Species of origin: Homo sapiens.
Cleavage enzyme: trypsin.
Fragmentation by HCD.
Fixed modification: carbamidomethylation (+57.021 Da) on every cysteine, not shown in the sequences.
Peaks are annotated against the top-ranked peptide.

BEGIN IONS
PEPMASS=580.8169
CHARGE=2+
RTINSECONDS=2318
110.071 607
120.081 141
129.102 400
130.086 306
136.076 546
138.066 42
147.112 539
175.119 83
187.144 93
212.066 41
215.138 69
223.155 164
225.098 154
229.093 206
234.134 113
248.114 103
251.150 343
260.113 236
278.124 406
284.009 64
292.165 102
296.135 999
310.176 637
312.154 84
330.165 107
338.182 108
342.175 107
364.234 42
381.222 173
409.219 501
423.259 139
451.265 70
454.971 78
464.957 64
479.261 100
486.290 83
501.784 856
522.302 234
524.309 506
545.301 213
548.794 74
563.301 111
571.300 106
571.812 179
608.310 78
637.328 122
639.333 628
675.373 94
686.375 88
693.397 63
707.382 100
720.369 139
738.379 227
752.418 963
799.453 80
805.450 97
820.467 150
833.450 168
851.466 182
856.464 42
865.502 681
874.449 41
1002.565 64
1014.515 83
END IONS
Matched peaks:
y1	147.112
y2	310.176
y3	423.259
y4	524.309
y5	639.333
y6	752.418
y7	865.502
y8	1002.565
y8++	501.784
y9++	545.301
b3	296.135
b4	409.219
b5	522.302
b6	637.328
b7	738.379
b8	851.466
b9	1014.515
y1-H2O	129.102
y1-NH3	130.086
y2-H2O	292.165
b3-H2O	278.124
b7-H2O	720.369
b8-H2O	833.450
a4	381.222
precursor-H2O++	571.812
int(TL-CO)	187.144
int(TL)	215.138
int(HL-CO)	223.155
int(SH)	225.098
int(HL)	251.150
int(LN[Deamidated]T-H2O)	312.154
int(LN[Deamidated]T)	330.165
int(SHL)	338.182
int(HLL)	364.234
int(SHLL)	451.265
int(HLLN[Deamidated])	479.261
Imm-H	110.071
Imm-Y	136.076
Candidate: ASHLLN[Deamidated]TLYK
Conf.: almost certain, 99%
Alternative assignments: none
Mods: deamidation on N6
Formula: C53H85N13O16
Calculated mass: 1159.6237 Da
Precursor error: -3.9 ppm
Intensity explained: 83%
Bond coverage: 9 of 9
Protein: Gamma-tubulin complex component 5 (TUBGCP5, Q96RT8)
Species: Homo sapiens
Observed mass: 1159.619 Da
Probable co-eluting peptide: NNIIVTHLTH (2+), giving b2 229.093, b3 342.175, y5 608.310, y6 707.382, y7 820.467